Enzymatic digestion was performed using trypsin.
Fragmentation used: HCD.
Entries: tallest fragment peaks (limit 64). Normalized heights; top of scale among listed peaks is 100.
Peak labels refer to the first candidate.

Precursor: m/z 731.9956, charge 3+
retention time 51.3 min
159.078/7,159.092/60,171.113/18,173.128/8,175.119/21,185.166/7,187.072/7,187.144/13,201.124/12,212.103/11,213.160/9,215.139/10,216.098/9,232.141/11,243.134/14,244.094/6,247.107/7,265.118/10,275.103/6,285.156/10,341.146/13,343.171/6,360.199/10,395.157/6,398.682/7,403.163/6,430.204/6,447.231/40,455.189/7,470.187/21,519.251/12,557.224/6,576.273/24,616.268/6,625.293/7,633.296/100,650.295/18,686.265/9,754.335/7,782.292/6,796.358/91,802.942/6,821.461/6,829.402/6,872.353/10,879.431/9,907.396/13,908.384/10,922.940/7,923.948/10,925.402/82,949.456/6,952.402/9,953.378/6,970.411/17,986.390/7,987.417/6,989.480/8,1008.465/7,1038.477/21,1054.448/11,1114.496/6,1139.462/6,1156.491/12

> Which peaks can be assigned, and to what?
- 633.296: y6
- 796.358: y7
- 925.402: y8
- 159.092: W immonium
- 447.231: y4
- 576.273: y5
- 175.119: y1
- 1038.477: y9
- 470.187: int(PNEE)
- 171.113: b2
- 970.411: b9
- 243.134: int(IE)
- 341.146: int(PNE)
- 907.396: y8-H2O
- 1156.491: b10
- 212.103: int(NP)
- 232.141: y2
- 285.156: b3
- 215.139: int(IE-CO)
- 360.199: y3
- 216.098: int(SQ)
- 952.402: b9-H2O
- 686.265: int(PNEESE)
- 187.072: int(GE)
- 625.293: b6
- 455.189: int(NPNE)
- 398.682: y7(2+)
- 754.335: b7
- 159.078: int(GE-CO)
- 1139.462: b10-NH3
- 343.171: y3-NH3
- 953.378: b9-NH3
- 244.094: int(NE)
- 616.268: y6-NH3
- 430.204: y4-NH3
- 403.163: int(SEW)
- 557.224: int(PNEES)

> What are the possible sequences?
AVNPNEESEWIEYGESQGR
How sure: very strong

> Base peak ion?
m/z: 633.296 | Ion: y6 | Description: the last 6 residues (GESQGR), charge 1+